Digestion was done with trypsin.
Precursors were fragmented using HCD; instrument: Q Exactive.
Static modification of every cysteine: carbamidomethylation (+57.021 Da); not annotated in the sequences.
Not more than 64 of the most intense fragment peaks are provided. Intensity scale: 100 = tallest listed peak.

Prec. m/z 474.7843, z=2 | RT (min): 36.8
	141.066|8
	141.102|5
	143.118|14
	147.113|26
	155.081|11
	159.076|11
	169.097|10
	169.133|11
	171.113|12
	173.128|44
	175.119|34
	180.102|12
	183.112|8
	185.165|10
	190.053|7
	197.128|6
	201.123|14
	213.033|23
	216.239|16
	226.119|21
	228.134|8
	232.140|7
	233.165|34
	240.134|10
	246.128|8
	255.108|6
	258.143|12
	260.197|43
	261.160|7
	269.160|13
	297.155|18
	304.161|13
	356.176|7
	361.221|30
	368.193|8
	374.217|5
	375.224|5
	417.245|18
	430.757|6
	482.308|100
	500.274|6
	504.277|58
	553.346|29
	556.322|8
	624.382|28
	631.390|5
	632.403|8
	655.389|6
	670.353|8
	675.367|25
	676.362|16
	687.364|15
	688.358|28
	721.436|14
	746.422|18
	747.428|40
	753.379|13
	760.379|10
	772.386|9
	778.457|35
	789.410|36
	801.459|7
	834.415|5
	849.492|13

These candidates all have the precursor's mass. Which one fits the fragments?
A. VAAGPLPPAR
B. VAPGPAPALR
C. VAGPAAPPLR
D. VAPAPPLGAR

C: VAGPAAPPLR. b and y ions matched: 5 for A, 5 for B, 10 for C and 4 for D.

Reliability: 0.99
Assigned peaks:
- 175.119: y1
- 482.308: y4
- 553.346: y5
- 624.382: y6
- 721.436: y7
- 361.221: y7²⁺
- 778.457: y8
- 849.492: y9
- 171.113: b2
- 228.134: b3
- 143.118: a2
- 226.119: int. AGP
- 240.134: int. PAA
- 297.155: int. AGPA